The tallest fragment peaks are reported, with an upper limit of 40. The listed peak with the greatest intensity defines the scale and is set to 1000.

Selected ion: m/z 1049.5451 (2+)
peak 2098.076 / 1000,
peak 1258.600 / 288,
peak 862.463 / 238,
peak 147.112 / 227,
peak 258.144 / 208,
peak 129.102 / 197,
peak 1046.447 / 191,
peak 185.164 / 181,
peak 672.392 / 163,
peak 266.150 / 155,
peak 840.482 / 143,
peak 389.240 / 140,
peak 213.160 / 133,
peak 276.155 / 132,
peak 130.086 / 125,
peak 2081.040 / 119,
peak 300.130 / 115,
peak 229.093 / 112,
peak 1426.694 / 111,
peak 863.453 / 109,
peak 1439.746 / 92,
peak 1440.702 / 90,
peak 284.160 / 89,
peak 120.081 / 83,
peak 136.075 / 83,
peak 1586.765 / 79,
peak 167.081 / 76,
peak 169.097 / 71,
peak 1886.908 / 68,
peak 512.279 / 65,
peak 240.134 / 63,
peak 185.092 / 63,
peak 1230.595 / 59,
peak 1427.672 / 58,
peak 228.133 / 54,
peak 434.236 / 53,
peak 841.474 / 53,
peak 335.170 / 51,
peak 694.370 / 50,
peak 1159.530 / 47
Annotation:
120.08  imm(F)
129.10  y1-H2O+
130.09  y1-NH3+
136.08  imm(Y)
147.11  y1+
167.08  internal PS-H2O
169.10  internal PA
185.09  internal PS
185.16  a2+
213.16  b2+
228.13  internal LN
229.09  internal NN
258.14  y2-H2O+
266.15  internal PAP
276.16  y2+
284.16  internal PSV
300.13  internal NNA
389.24  y3+
512.28  b5+
672.39  y6+
840.48  y8+
1046.45  b9+
1159.53  b10+
1258.60  b11+
1426.69  b13+
1439.75  y13+
2098.08  parent+
Candidate: VLNNAFSYDLVPAPSVIEK with a sodium ion in place of a proton (+21.982 Da); the site is not settled
ID confidence: 0.90
Other candidates: nothing close
Measured neutral mass: 2097.076 Da

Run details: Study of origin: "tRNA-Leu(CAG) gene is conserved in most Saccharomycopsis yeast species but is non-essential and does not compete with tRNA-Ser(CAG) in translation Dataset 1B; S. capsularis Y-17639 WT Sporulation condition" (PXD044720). Material from Saccharomycopsis capsularis was analysed. Experimental condition: strain: Y-17639; genotype: wild type; material: cells; medium: YM agar; time: 24 days; condition: sporulation. Cleavage enzyme: trypsin. Measured on Q Exactive. Fragments with a clear isotope pattern were recalculated as singly charged ions.